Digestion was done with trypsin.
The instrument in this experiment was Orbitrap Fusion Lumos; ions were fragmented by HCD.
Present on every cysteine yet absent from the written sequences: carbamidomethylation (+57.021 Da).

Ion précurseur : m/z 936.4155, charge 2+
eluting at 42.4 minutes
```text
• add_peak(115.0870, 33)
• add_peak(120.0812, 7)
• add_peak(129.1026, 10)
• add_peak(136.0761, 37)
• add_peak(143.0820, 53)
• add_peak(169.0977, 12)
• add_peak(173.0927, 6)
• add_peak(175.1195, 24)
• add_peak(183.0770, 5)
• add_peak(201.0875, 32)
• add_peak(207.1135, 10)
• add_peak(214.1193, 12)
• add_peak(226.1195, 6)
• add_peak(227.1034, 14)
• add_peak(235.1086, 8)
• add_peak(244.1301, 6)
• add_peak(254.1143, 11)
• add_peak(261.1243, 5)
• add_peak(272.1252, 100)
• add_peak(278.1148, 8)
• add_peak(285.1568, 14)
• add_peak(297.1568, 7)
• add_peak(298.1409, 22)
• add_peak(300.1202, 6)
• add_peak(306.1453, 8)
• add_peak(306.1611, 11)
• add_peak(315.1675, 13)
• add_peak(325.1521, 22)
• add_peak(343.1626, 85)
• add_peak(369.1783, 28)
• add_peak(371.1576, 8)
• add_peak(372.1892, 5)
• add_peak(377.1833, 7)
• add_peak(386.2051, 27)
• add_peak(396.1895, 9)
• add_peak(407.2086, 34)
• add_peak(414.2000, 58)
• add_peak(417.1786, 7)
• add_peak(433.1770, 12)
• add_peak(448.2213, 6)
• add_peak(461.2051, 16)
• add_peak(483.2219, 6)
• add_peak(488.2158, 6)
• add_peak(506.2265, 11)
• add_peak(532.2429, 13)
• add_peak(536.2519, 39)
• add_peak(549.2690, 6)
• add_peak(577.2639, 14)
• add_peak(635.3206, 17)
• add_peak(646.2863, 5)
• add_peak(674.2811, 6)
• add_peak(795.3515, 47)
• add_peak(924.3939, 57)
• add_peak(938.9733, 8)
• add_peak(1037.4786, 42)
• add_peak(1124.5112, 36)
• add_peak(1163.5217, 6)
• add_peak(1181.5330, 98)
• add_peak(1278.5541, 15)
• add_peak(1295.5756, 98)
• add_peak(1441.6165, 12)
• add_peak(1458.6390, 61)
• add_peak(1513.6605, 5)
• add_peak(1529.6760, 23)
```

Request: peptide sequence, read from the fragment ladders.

Neutral precursor mass: 1870.816 Da, from m/z 936.4155 at charge 2+.

Take water plus a proton (19.018) as the start and read the y series from the C-terminus:
y1 175.1195: +156.1017 = R
y2 306.1611: +131.0416 = M
y3 407.2086: +101.0475 = T
y4 536.2519: +129.0433 = E
y5 635.3206: +99.0687 = V
y6 795.3515: +160.0309 = C(+57.02)
y7 924.3939: +129.0424 = E
y8 1037.4786: +113.0847 = L/I
y9 1124.5112: +87.0326 = S
y10 1181.5330: +57.0218 = G
y11 1295.5756: +114.0426 = N
y12 1458.6390: +163.0634 = Y
y13 1529.6760: +71.0370 = A
Difference between MH+ and the last y ion: 342.15 = a gap (residues unknown)

b ladder (N-terminus first), start = proton (1.007):
b2 143.0820: +142.0747 = perhaps A + A
b3 272.1252: +129.0432 = E
b4 343.1626: +71.0374 = A
b5 414.2000: +71.0374 = A
b6 577.2639: +163.0639 = Y

These singly charged ions give only part of the sequence: [142.0747]EAAYNGSLECVETMR. Mass does not tell L from I, so L stands for either.

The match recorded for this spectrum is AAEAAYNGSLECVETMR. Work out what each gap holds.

Gap 142.0747 -> AA (142.074)
The peptide's calculated mass is 1870.819 Da.

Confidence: confident
Peaks accounted for:
115.0870 → a2+
136.0761 → immonium Y
143.0820 → b2+
173.0927 → internal-AE-CO
175.1195 → y1+
183.0770 → internal-AE-H2O
201.0875 → internal-AE
207.1135 → internal-AY-CO
235.1086 → internal-AY
244.1301 → a3+
254.1143 → b3-H2O+
272.1252 → b3+
278.1148 → internal-YN
306.1453 → internal-AAY
306.1611 → y2+
315.1675 → a4+
325.1521 → b4-H2O+
343.1626 → b4+
372.1892 → internal-NGSL
386.2051 → a5+
396.1895 → b5-H2O+
407.2086 → y3+
414.2000 → b5+
461.2051 → internal-VETM
536.2519 → y4+
549.2690 → a6+
577.2639 → b6+
635.3206 → y5+
674.2811 → b7-NH3+
795.3515 → y6+
924.3939 → y7+
1037.4786 → y8+
1124.5112 → y9+
1163.5217 → y10-H2O+
1181.5330 → y10+
1278.5541 → y11-NH3+
1295.5756 → y11+
1441.6165 → y12-NH3+
1458.6390 → y12+
1529.6760 → y13+